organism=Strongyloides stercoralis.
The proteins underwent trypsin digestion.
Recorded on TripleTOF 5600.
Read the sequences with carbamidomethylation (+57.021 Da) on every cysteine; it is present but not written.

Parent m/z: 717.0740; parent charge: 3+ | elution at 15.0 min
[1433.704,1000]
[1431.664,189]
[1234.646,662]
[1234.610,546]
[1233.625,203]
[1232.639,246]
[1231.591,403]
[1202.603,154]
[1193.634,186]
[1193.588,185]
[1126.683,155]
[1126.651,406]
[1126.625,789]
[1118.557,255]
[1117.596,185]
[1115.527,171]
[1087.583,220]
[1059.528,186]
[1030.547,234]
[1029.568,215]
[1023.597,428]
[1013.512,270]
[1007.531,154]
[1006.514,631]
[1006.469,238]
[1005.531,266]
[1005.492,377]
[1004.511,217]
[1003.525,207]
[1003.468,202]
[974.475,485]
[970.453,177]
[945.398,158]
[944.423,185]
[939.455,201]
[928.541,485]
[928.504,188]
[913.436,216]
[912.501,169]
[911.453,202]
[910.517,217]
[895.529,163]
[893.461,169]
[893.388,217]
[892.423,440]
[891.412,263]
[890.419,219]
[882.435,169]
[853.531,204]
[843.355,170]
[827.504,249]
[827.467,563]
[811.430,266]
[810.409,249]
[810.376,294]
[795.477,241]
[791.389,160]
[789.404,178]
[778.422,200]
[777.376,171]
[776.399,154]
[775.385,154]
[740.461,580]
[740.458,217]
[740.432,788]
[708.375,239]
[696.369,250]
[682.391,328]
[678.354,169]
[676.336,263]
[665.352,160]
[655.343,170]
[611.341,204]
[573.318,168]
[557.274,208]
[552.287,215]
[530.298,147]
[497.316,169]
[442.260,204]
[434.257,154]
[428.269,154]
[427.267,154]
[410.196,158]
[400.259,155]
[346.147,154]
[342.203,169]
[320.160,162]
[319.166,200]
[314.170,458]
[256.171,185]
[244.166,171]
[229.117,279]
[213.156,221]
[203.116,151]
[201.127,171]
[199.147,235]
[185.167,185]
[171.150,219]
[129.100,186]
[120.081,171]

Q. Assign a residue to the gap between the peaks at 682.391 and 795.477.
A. Delta = 113.086; match: leucine or isoleucine (L/I) (residue mass 113.084).

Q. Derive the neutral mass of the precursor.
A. That works out to 2148.200 Da: (m/z − 1.00728) × 3.

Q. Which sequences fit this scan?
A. IAAIQNAIVEPTTSPINIQR (confident)

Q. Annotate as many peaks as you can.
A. 1126.625 y10; 740.432 y6; 827.467 y7; 1023.597 b10; 682.391 b7; 795.477 b8; 910.517 y8-18; 1029.568 y9; 611.341 b6; 928.504 y8; 497.316 b5; 665.352 b7-17; 530.298 y4

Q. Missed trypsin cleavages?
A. None present.

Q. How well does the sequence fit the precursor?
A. The computed m/z is 717.0707; the error is therefore +4.6 ppm.